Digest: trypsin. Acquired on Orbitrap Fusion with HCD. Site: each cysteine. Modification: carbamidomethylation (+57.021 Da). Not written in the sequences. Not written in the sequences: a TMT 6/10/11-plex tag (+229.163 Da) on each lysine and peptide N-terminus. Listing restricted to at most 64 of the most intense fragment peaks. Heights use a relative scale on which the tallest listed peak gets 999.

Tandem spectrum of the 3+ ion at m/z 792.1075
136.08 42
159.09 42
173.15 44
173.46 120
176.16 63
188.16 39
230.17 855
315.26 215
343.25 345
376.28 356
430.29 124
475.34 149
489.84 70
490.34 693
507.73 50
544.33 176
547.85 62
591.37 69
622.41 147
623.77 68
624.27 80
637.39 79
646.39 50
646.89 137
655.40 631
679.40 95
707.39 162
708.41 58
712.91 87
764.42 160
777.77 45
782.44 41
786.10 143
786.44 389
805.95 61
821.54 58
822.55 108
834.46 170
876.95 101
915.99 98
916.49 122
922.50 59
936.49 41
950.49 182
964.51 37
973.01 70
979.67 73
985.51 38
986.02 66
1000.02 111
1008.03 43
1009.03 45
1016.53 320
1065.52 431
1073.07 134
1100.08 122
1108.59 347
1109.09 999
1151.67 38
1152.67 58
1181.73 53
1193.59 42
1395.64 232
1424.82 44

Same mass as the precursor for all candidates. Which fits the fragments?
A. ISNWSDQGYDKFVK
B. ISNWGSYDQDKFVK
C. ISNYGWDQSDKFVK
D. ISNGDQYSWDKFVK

Answer: C (ISNYGWDQSDKFVK).

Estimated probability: 99%
Identified fragments: {"136.08": "Y immonium", "159.09": "W immonium", "230.17": "cleaved tag", "315.26": "a1", "343.25": "b1", "376.28": "y1", "430.29": "b2", "475.34": "y2", "490.34": "y4(2+)", "544.33": "b3", "547.85": "y5(2+)", "591.37": "y6(2+)", "622.41": "y3", "646.39": "y7-H2O(2+)", "646.89": "y7-NH3(2+)", "655.40": "y7(2+)", "679.40": "a4", "707.39": "b4", "712.91": "y8(2+)", "764.42": "b5", "786.10": "precursor-H2O(3+)", "786.44": "precursor-NH3(3+)", "805.95": "y9(2+)", "834.46": "y10(2+)", "876.95": "b11(2+)", "915.99": "y11(2+)", "916.49": "y11(2+) 13C", "922.50": "a6", "950.49": "b6", "964.51": "y12-NH3(2+)", "973.01": "y12(2+)", "979.67": "y4", "1000.02": "b13(2+)", "1008.03": "y13-NH3(2+)", "1016.53": "y13(2+)", "1065.52": "b7", "1181.73": "y6", "1193.59": "b8", "1395.64": "b10", "1424.82": "y8"}